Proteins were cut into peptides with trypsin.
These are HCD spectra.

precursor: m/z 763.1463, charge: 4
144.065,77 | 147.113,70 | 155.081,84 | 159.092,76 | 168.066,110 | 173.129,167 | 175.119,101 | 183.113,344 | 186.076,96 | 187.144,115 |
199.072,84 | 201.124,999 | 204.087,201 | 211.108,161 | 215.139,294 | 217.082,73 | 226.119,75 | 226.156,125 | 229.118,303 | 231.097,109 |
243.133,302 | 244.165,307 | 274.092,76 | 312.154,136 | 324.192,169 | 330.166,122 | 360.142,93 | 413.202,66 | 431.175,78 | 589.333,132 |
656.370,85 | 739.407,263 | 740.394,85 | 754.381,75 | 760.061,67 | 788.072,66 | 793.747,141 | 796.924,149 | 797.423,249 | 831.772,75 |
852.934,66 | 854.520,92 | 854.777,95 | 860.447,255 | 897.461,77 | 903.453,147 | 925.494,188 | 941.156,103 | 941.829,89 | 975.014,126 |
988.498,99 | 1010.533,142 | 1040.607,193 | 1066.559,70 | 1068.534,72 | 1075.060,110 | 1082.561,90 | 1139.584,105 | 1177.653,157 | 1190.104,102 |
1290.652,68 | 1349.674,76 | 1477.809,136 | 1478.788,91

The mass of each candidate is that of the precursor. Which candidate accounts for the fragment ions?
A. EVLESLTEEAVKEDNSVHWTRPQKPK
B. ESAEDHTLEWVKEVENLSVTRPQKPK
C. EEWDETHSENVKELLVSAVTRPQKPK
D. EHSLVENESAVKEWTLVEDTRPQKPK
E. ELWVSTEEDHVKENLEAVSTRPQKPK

Pick A, EVLESLTEEAVKEDNSVHWTRPQKPK. b and y ions matched to peaks: 21 for A, 5 for B, 3 for C, 3 for D and 5 for E.

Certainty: very high, 99%
Peaks accounted for:
* 147.113 = y1
* 159.092 = Imm-W
* 187.144 = internal LT-CO
* 199.072 = internal ES-H2O
* 201.124 = a2
* 211.108 = b2-H2O
* 215.139 = internal LT
* 217.082 = internal ES
* 226.119 = internal PQ
* 226.156 = y2-H2O
* 229.118 = b2
* 231.097 = internal TE
* 243.133 = internal LE
* 244.165 = y2
* 312.154 = internal LES-H2O
* 324.192 = b3-H2O
* 330.166 = internal LES
* 360.142 = internal TEE
* 431.175 = internal TEEA
* 589.333 = y9++
* 739.407 = y12++
* 760.061 = y19+++
* 793.747 = y20+++
* 796.924 = y13++
* 797.423 = y13++ isotope
* 852.934 = y14-NH3++
* 854.520 = y7
* 860.447 = y22+++
* 903.453 = y23+++
* 925.494 = y15++
* 941.156 = y24+++
* 975.014 = y16++
* 1010.533 = y17++
* 1040.607 = y8
* 1066.559 = y18-NH3++
* 1075.060 = y18++
* 1139.584 = y19++
* 1177.653 = y9
* 1190.104 = y20++
* 1477.809 = y12